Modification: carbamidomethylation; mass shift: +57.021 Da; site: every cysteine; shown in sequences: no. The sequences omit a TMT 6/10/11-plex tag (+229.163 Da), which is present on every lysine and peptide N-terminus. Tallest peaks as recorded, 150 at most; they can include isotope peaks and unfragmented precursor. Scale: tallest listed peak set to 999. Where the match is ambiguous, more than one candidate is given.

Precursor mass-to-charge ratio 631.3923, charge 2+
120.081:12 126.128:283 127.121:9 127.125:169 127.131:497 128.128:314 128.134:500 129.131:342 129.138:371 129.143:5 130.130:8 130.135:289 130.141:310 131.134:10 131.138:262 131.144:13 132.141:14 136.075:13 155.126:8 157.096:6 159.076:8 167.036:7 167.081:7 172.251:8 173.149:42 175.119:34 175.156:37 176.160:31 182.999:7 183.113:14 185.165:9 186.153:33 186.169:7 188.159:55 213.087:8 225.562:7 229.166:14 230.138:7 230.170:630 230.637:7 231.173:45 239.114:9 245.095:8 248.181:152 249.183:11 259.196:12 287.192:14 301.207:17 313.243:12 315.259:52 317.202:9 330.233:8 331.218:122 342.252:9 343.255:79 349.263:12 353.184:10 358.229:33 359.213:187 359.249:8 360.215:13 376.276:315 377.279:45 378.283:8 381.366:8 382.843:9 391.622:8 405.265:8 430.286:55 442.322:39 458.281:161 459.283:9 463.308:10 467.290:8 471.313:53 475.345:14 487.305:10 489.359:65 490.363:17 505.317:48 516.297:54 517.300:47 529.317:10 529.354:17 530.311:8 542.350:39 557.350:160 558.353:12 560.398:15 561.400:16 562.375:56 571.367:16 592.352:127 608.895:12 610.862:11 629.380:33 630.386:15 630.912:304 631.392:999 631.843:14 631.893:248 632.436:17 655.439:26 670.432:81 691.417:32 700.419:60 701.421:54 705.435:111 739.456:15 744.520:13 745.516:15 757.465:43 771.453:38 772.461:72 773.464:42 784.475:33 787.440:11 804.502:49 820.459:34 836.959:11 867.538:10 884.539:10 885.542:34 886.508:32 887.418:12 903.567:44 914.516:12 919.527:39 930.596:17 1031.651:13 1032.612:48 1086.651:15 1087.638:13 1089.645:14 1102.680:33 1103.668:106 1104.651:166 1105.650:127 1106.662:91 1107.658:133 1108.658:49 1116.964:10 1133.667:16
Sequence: LVEESVK [fairly high]
Calculated monoisotopic mass: 1260.7695 Da; Precursor error: +0.4 ppm; Matched intensity: 60%; Neutral mass: 1260.770 Da; Residues whose order the peaks leave open: none
Annotated peaks:
- tag reporter, 126.128
- tag reporter, 127.121
- tag reporter, 127.125
- tag reporter, 127.131
- tag reporter, 128.128
- tag reporter, 128.134
- tag reporter, 129.131
- tag reporter, 129.138
- tag reporter, 129.143
- tag reporter, 130.130
- tag reporter, 130.135
- tag reporter, 130.141
- tag reporter, 131.134
- tag reporter, 131.138
- tag reporter, 131.144
- tag reporter 13C, 132.141
- tag ion, 230.170
- tag ion 13C, 231.173
- a1, 315.259
- b1, 343.255
- y1-17, 359.249
- y1, 376.276
- y1 13C, 377.279
- y1 13C2, 378.283
- b2, 442.322
- y2, 475.345
- y3, 562.375
- b3, 571.367
- precursor^2+, 631.392
- precursor^2+ 13C, 631.893
- y4, 691.417
- b5, 787.440
- y5, 820.459
- b6, 886.508
- y6, 919.527
Likely also present: EVVLSEK (2+), giving b2 458.281, y2 505.317, b3 557.350, y3 592.352, b4 670.432, y4 705.435, b5 757.465, y5 804.502, y6 903.567

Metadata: Sample from Homo sapiens. Experimental condition: material: lung tissue; clinical group: never-smoker lung adenocarcinoma without EGFR or ALK alteration; extract: tryptic peptides, high-pH reversed-phase fraction, global proteome; fraction: 14. Proteolysis was carried out with trypsin. The measurements used Q Exactive as the mass spectrometer and HCD for fragmentation.